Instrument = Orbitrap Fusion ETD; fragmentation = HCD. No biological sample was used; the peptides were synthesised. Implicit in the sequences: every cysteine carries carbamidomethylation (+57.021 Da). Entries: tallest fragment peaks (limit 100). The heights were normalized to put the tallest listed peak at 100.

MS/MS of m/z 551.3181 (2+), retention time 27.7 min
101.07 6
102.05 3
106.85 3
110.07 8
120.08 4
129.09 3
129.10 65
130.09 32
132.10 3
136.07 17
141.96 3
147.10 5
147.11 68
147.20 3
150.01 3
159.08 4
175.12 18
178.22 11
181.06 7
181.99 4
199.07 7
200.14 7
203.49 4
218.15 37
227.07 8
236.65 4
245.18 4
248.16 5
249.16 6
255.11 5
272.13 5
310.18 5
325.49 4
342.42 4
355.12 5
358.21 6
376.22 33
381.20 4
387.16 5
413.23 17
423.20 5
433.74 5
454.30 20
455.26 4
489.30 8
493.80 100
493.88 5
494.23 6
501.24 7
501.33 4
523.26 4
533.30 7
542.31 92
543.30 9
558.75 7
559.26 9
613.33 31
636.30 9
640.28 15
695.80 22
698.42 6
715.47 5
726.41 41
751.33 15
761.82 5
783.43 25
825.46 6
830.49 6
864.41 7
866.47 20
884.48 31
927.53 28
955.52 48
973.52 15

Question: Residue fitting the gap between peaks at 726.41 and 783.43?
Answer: Peak-to-peak difference 57.02; matches glycine (G), residue mass 57.02.

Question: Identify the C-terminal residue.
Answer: It is lysine (K).

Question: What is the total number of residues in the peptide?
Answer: Peptide length = 10 residues.

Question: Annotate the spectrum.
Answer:
147.11	y1
218.15	y2
376.22	y4
489.30	y5
715.47	y7
830.49	y8
493.80	y9++
272.13	b2
387.16	b3
613.33	b5
726.41	b6
783.43	b7
884.48	b8
955.52	b9
129.10	y1-H2O
130.09	y1-NH3
200.14	y2-H2O
358.21	y4-H2O
255.11	b2-NH3
866.47	b8-H2O
433.74	b8-H2O++
927.53	a9
542.31	prec-H2O++
159.08	GT internal

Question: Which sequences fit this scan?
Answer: DRDLLIGTAK
Confidence: very high, 99%